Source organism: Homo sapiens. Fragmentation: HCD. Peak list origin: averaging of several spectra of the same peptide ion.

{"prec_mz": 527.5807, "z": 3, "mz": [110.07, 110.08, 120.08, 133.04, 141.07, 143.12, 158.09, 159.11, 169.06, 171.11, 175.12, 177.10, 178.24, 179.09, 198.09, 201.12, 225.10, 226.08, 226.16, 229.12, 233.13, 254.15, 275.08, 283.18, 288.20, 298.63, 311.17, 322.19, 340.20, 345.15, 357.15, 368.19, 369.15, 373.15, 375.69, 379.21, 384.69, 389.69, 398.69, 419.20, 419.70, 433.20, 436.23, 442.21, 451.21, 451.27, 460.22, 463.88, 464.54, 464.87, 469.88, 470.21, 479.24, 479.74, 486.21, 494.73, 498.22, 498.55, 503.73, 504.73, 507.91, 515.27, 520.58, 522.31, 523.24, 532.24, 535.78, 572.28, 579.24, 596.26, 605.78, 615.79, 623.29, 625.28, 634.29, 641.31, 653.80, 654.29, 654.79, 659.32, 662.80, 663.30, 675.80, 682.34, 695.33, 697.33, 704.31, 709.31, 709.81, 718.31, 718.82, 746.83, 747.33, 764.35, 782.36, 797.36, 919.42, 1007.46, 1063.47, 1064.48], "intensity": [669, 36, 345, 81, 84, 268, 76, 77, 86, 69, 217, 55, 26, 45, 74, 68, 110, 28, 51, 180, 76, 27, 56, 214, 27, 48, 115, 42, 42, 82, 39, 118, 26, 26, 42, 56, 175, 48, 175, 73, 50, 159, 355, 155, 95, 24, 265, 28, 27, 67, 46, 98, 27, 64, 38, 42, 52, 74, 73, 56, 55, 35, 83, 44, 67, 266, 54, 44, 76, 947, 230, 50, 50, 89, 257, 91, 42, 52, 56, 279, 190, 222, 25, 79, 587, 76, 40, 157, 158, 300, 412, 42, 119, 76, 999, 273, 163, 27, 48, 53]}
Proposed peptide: [Acetyl]-LTGGFGSHSVC[Carbamidomethyl]GGFR - high, 99%
Calculated mass: 1579.7202 Da; Share of listed intensity explained: 56%; Stretches of unproven order: L1-T2
Fragment ions: 782.36 = y7, 596.26 = y5, 110.07 = H immonium, 695.33 = y6, 436.23 = y4, 120.08 = F immonium, 532.24 = y10^2+, 460.22 = y8^2+, 634.29 = y12^2+, 605.78 = y11^2+, 663.30 = y13^2+ M+1, 175.12 = y1, 662.80 = y13^2+, 919.42 = y8, 442.21 = y13^3+, 225.10 = internal SH, 451.21 = y8-18^2+, 625.28 = y12-18^2+, 133.04 = C(cam) immonium, 158.09 = y1-17, 579.24 = y5-17, 764.35 = y7-18, 503.73 = y9^2+, 419.20 = y4-17, 523.24 = y10-18^2+, 379.21 = y3, 275.08 = internal C[Carbamidomethyl]GG, 654.79 = y13-18^2+ M+2, 1064.48 = y10 M+1, 654.29 = y13-18^2+ M+1, 1063.47 = y10, 298.63 = y5^2+, 322.19 = y2, 653.80 = y13-18^2+, 494.73 = y9-18^2+, 704.31 = y14-18^2+, 369.15 = internal GSHS